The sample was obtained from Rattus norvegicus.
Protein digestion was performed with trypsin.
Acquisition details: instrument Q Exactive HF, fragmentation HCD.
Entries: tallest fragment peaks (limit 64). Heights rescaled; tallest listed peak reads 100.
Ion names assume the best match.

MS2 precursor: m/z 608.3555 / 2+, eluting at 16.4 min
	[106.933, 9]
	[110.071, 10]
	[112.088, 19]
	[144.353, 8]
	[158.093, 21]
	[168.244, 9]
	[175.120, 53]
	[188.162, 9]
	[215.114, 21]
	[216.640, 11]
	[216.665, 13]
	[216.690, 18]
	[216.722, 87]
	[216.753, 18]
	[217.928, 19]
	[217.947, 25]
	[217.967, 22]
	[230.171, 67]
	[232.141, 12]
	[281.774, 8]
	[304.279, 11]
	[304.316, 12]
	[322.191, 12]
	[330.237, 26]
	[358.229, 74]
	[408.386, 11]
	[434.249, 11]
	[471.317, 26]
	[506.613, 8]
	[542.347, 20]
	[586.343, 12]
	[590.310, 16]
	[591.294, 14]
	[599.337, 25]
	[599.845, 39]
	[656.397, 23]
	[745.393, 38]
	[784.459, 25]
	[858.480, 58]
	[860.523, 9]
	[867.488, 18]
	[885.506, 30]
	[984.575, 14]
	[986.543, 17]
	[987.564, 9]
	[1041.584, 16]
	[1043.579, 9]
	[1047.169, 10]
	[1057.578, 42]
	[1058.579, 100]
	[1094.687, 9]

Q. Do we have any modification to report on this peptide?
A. Yep: a TMT 6/10/11-plex tag on the N-terminus.

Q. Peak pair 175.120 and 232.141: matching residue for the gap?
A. For a gap of 57.021, the match is glycine (G), with residue mass 57.021.

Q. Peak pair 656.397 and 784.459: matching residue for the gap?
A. The match is glutamine (Q): gap 128.062, residue mass 128.059.

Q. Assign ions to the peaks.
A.
112.088: immonium R-NH3
158.093: y1-NH3
175.120: y1
215.114: y2-NH3
230.171: intact tag
232.141: y2
330.237: a1
358.229: b1
471.317: b2
542.347: b3
599.845: precursor-NH3^2
656.397: b4
745.393: y7
784.459: b5
858.480: y8
867.488: b6-H2O
885.506: b6
984.575: b7
1041.584: b8

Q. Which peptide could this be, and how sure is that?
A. [+229.1629]-QLANQTVGR
How sure: 99%

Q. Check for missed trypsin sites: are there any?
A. No site was missed.

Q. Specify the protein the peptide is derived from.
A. Rho GTPase-activating protein 17 (Arhgap17, Q99N37), residues 10 to 18; number of other genes with the same peptide: 1.

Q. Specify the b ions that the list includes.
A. b1, b2, b3, b4, b5, b6, b7 and b8.